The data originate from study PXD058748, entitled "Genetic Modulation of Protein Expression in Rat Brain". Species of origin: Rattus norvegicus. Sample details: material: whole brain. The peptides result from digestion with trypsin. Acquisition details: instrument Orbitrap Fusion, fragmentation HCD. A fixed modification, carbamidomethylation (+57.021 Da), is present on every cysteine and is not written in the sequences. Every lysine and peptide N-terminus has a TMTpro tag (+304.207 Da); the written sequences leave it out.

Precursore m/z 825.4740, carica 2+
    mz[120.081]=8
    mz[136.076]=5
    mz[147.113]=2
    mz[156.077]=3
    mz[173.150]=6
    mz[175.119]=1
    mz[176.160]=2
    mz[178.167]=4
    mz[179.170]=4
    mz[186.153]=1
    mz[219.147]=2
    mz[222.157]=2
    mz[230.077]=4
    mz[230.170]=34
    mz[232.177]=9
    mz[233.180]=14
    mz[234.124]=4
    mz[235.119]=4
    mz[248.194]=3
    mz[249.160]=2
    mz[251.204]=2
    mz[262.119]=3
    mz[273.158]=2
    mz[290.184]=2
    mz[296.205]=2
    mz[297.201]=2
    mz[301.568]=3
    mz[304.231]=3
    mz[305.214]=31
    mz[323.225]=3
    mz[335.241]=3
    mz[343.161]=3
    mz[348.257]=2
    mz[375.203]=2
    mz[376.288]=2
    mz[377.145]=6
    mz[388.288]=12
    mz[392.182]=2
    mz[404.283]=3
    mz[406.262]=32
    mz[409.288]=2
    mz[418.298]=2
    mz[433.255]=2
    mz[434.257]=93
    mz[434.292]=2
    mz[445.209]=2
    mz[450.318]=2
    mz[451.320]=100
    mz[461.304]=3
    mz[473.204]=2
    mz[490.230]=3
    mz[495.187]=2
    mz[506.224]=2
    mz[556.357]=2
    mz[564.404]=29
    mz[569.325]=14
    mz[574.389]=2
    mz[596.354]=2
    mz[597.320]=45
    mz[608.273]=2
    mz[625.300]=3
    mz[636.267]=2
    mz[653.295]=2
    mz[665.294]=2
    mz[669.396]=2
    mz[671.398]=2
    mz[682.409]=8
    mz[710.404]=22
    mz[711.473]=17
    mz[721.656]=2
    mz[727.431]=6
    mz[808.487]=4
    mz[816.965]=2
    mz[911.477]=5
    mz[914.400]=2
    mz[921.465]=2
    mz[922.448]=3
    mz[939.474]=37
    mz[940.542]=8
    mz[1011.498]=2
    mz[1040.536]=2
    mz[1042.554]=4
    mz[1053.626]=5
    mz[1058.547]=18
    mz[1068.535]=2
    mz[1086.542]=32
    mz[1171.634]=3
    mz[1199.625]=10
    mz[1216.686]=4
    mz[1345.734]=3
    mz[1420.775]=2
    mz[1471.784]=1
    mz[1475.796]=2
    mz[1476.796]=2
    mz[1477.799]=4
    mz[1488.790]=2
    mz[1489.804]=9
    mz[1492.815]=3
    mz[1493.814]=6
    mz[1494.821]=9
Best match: EYLDNFIK (almost certain)
Modifications: only the fixed ones | Formula: C65[13C]14H122N12[15N]4O21 | Monoisotopic mass: 1648.9322 Da | Measured neutral mass: 1648.933 Da | Order taken from the database: D4-N5
Explained peaks:
y1+ 451.320
b1+ 434.257
b2+ 597.320
b5+ 939.474
a1+ 406.262
b6+ 1086.542
whole tag 305.214
y2+ 564.404
b3+ 710.404
a6+ 1058.547
y3+ 711.473
a2+ 569.325
b7+ 1199.625
y5+ 940.542
Imm-F 120.081
a3+ 682.409
internal-DNF 377.145
Imm-Y 136.076
a5+ 911.477
y6+ 1053.626
y7+ 1216.686
internal-DN 230.077
internal-NF-CO 234.124
y4-NH3+ 808.487
internal-NF 262.119
internal-LDNF 490.230
b5-NH3+ 922.448
internal-LDN 343.161
a7+ 1171.634
y1-NH3+ 434.292
internal-YLDN 506.224
internal-NFI 375.203
b6-H2O+ 1068.535
b5-H2O+ 921.465
internal-YLD 392.182
p-NH3++ 816.965